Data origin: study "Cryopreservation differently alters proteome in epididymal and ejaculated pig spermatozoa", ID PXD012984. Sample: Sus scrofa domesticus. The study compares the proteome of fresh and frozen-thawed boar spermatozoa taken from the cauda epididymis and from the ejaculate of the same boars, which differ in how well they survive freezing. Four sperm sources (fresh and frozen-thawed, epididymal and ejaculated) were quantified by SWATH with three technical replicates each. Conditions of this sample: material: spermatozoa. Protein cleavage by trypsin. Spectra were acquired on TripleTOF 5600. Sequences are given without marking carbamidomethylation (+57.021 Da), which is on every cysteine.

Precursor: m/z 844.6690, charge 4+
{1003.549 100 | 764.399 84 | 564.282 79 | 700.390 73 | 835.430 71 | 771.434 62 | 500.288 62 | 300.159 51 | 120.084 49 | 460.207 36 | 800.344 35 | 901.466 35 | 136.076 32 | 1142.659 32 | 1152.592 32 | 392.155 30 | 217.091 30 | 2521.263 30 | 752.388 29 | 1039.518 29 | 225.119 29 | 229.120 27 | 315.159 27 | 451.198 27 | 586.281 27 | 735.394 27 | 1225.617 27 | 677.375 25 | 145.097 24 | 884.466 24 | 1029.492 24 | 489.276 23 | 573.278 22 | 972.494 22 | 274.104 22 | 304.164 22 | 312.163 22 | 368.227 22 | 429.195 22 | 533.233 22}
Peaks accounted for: 764.399 y6, 564.282 y4, 835.430 y7, 500.288 y4-CH4SO, 300.159 b3, 120.084 immonium F, 901.466 y26+++, 1039.518 y9, 451.198 y3, 677.375 y5, 1029.492 b10, 573.278 b5, 972.494 b9, 304.164 y2
Assignment: LADLCTGLQGFLIFHSFGGGTGSGFASLLM(+15.99)ER
Est. probability: 90%
Could also be: none
PTMs: oxidation on M30
Formula: C151H231N39O45S2
Calculated monoisotopic mass: 3374.6428 Da
Intensity explained: 41%
Cleavages seen: 12 of 31